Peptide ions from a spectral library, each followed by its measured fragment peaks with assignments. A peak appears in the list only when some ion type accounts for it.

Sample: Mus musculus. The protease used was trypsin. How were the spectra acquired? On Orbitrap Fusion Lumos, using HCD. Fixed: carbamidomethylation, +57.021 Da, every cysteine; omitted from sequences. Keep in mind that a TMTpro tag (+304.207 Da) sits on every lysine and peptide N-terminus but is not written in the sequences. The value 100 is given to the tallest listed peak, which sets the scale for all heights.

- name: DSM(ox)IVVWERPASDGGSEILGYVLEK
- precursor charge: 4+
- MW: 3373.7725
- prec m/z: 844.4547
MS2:
(1069.016, 100) [b17++], (580.363, 52) [y2], (693.446, 48) [y3], (451.320, 39) [y1], (1125.556, 38) [b18++],
(136.076, 35) [immonium Y], (1210.611, 29) [b20++], (1012.599, 15) [y6], (792.518, 15) [y4], (654.310, 14) [b3],
(960.981, 12) [b15++], (866.465, 11) [b5], (1004.491, 11) [b16++], (718.877, 11) [b9++], (1292.147, 10) [b21++],
(903.953, 10) [b13++], (221.093, 9) [internal GY], (767.400, 9) [b4], (995.495, 9) [b16-H2O++], (305.215, 9) [whole tag],
(320.161, 7) [internal GYV], (955.578, 7) [y5], (102.055, 4) [immonium E], (159.091, 4) [immonium W]
Confidence: secure